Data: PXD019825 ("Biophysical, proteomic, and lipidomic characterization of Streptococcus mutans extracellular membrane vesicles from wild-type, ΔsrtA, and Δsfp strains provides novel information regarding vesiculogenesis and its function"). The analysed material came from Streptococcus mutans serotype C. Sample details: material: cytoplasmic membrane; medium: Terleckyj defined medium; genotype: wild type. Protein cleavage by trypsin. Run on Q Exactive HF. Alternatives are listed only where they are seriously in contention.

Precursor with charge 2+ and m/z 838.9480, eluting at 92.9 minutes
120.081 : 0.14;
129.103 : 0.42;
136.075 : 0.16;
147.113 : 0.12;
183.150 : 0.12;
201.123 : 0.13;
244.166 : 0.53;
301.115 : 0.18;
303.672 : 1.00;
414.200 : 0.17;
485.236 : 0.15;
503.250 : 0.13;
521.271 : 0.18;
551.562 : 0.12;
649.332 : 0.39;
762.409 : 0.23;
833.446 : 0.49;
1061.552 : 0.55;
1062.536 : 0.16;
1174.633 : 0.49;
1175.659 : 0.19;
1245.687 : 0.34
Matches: {"SSGSLALDIALGAGGYPK": "firm"}
Modifications: none
Formula: C74H121N19O25
Error: +2.0 ppm
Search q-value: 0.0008
Peptide ends: one end was not made by the enzyme
Order not fixed by the main ion series: S1-L5, D8-I9, G12-A13, G14-Y16
Identified fragments: y1 +K at 147.113 | y2 +P at 244.166 | y5 +GGY at 521.271 | y7 +GA at 649.332 | y8 +L at 762.409 | y9 +A at 833.446 | y11 +DI at 1061.552 | y12 +L at 1174.633 | y13 +A at 1245.687 | b6 at 503.250 | y1-H2O at 129.103 | b4-H2O at 301.115 | b5-H2O at 414.200 | b6-H2O at 485.236 | int. SL at 201.123 | Imm-Y at 136.075